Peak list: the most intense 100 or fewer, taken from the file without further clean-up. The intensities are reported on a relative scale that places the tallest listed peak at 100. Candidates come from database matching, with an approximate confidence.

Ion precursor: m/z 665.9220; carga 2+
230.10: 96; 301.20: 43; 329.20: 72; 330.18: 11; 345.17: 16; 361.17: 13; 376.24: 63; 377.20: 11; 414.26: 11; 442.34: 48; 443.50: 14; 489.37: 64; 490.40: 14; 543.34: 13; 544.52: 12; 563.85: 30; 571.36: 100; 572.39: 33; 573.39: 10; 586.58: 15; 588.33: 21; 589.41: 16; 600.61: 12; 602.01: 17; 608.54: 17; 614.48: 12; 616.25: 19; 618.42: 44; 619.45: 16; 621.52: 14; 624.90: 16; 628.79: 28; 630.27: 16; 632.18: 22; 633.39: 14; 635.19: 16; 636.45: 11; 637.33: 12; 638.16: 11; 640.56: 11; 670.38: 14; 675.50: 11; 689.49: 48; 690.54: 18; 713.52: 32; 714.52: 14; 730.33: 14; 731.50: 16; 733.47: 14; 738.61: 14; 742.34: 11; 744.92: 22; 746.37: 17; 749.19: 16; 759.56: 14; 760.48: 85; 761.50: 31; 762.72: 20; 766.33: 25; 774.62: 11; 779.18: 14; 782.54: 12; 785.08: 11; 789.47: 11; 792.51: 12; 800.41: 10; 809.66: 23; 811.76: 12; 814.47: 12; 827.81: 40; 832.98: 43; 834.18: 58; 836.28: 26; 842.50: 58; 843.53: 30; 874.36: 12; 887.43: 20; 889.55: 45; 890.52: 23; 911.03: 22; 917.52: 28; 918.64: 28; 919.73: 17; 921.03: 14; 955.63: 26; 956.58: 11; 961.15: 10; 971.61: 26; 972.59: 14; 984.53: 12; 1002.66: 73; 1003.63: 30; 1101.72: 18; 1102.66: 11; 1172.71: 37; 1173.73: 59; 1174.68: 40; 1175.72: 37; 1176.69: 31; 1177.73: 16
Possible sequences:
- [TMT6plex]-VLEAAELK[TMT6plex], high, 99%
Chemical formula: C55[13C]8H109N11[15N]2O17
Error: +1.6 ppm
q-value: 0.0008
Protein: Heme-binding protein (PECAL_3P20980, A0A8J2SQN6)
Protein's organism: Pelagomonas calceolata
Measured neutral mass: 1329.829 Da
Marked peaks:
- 301.20: a1
- 329.20: b1
- 376.24: y1
- 377.20: y1 isotope
- 414.26: a2
- 442.34: b2
- 443.50: b2 isotope
- 489.37: y2
- 490.40: y2 isotope
- 543.34: a3
- 571.36: b3
- 572.39: b3 isotope
- 618.42: y3
- 619.45: y3 isotope
- 689.49: y4
- 690.54: y4 isotope
- 713.52: b5
- 714.52: b5 isotope
- 760.48: y5
- 761.50: y5 isotope
- 842.50: b6
- 843.53: b6 isotope
- 889.55: y6
- 890.52: y6 isotope
- 955.63: b7
- 956.58: b7 isotope
- 1002.66: y7
- 1003.63: y7 isotope

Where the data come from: The material is from Pelagomonas calceolata. Cell pellets lysed, proteins reduced, alkylated, trypsin digested, C18 desalted, TMT10plex labelled with pooled reference channels, five sets fractionated by high-pH C18 and analysed on an LTQ Orbitrap Velos. The proteins were cleaved with trypsin. Data were collected with CID fragmentation on LTQ Orbitrap Velos. Fragments were measured at unit resolution, so match them within 0.5 m/z.